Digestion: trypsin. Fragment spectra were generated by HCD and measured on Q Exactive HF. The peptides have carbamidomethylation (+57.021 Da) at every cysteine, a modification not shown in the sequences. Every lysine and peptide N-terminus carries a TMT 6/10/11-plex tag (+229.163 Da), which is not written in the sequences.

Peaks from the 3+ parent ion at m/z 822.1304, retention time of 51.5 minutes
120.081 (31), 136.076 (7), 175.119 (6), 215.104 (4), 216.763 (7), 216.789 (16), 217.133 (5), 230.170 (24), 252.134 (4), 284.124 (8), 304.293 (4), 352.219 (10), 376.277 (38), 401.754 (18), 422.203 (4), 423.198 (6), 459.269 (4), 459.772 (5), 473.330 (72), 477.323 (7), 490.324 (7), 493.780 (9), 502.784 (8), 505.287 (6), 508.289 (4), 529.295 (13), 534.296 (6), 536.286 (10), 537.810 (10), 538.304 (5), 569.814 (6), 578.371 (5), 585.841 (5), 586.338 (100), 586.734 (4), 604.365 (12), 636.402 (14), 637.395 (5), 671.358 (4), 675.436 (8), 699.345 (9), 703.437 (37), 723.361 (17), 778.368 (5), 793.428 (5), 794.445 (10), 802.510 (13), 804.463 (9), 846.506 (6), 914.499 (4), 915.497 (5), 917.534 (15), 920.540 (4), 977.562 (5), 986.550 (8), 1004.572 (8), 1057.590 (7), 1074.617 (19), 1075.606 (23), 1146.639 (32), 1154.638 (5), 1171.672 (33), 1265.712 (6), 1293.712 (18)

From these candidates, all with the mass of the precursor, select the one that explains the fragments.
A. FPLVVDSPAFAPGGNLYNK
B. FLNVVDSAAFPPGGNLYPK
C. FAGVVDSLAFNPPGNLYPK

Pick B, FLNVVDSAAFPPGGNLYPK. Ion types: b and y; matched: 2 for A, 18 for B and 7 for C.

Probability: 99%
Ions assigned: y9^2 (586.338), y2 (473.330), y1 (376.277), b4 (703.437), y9 (1171.672), b9 (1146.639), immonium F (120.081), intact tag (230.170), b8 (1075.606), y8 (1074.617), b10 (1293.712), b6 (917.534), y3 (636.402), b5 (802.510), y8-17^2 (529.295), b3 (604.365), y8^2 (537.810), int(PPGGNL) (536.286), b7-18 (986.550), b7 (1004.572), b2 (490.324), b8-18 (1057.590), immonium Y (136.076), y5-17 (846.506), a10 (1265.712), int(PPGGN) (423.198), y7 (977.562), y9-17 (1154.638), int(PPG) (252.134), y6 (920.540), int(VD) (215.104)